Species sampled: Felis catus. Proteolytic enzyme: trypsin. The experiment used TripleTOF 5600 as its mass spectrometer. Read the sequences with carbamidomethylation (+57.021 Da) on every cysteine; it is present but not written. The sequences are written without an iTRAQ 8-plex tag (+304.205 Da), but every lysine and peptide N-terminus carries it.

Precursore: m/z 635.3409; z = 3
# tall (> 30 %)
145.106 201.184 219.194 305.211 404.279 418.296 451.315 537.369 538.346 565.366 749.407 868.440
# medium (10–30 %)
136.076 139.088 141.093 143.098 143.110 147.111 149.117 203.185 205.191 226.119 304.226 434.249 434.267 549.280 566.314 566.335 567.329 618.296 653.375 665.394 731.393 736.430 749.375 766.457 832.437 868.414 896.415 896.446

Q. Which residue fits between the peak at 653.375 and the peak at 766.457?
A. The two peaks differ by 113.082; this matches leucine or isoleucine (L/I), residue mass 113.084.

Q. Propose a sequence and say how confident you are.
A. EDSLM(ox)LELDSK
Assignment confidence: 99%

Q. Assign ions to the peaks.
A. {"305.21": "cleaved tag", "434.25": "b1", "451.32": "y1", "538.35": "y2", "549.28": "b2", "618.30": "b3-H2O", "653.38": "y3", "731.39": "b4-H2O", "766.46": "y4", "832.44": "b5-CH4SO"}

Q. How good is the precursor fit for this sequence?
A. Compared with the calculated m/z (635.3429), the error amounts to -3.2 ppm.

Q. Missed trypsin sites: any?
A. None were missed.

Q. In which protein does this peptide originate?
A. VWFD domain-containing protein (MUC2, A0ABI7W5L6), residues 150 to 160.